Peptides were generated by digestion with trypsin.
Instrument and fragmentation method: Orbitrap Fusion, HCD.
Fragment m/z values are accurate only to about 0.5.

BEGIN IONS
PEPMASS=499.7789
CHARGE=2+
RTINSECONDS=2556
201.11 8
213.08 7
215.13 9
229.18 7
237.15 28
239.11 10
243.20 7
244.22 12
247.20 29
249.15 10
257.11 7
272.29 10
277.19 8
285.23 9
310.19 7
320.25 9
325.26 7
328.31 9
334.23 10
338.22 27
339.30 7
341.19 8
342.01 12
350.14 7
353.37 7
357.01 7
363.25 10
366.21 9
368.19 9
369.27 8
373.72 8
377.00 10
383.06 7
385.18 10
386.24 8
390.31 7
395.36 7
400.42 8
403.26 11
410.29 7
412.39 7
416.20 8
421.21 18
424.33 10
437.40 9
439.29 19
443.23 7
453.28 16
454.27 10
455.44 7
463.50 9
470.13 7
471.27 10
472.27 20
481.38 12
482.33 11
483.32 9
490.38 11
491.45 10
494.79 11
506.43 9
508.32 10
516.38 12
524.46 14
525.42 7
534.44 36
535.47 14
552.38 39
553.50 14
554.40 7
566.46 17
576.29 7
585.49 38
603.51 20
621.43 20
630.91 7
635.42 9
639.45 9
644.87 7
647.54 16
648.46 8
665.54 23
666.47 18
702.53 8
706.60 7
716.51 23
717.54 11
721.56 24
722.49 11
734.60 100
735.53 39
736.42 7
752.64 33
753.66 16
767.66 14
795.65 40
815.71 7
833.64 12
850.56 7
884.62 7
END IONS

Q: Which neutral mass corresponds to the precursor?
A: 997.543 Da. Working: subtract the proton mass 1.00728 from the m/z, then multiply by 2.

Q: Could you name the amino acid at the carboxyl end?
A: Glutamate, written E.

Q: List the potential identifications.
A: VHTTLLSVE (very high)

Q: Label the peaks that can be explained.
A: y2-H2O 229.18 | b2 237.15 | y2 247.20 | a3 310.19 | b3-H2O 320.25 | y3 334.23 | b3 338.22 | b4 439.29 | b5-H2O 534.44 | b5-H2O isotope 535.47 | b5 552.38 | b5 isotope 553.50 | b6 665.54 | b7 752.64 | b7 isotope 753.66